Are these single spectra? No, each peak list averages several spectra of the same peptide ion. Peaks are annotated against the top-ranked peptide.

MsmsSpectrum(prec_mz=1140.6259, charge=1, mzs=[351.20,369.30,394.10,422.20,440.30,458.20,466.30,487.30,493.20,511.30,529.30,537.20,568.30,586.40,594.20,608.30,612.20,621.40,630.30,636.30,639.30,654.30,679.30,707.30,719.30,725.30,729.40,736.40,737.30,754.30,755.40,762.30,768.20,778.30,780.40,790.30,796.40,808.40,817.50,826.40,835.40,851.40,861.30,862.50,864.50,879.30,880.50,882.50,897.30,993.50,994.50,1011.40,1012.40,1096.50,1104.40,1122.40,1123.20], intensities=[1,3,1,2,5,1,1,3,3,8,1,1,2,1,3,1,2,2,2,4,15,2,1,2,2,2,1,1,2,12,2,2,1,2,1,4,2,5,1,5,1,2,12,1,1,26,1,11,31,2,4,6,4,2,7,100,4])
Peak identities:
- 754.30: y_8
- 882.50: y_9 +K
- 826.40: b_8
- 897.30: b_9 +A
- 639.30: y_7-H2O
- 636.30: b_6-H2O
- 808.40: b_8-H2O
- 879.30: b_9-H2O
- 1122.40: precursor-H2O
- 755.40: y_8 M+1
Sequence: EEKPAVTAAPK
Confidence in the match: near certain
Modifications: none; Theoretical neutral mass: 1139.6186 Da; Explained intensity: 64%; Taxon: Rattus norvegicus; Residues whose order the peaks leave open: P4-A8, P10-K11

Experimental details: The material is from Rattus norvegicus. Fragmentation by CID. Fragment m/z values are accurate only to about 0.5.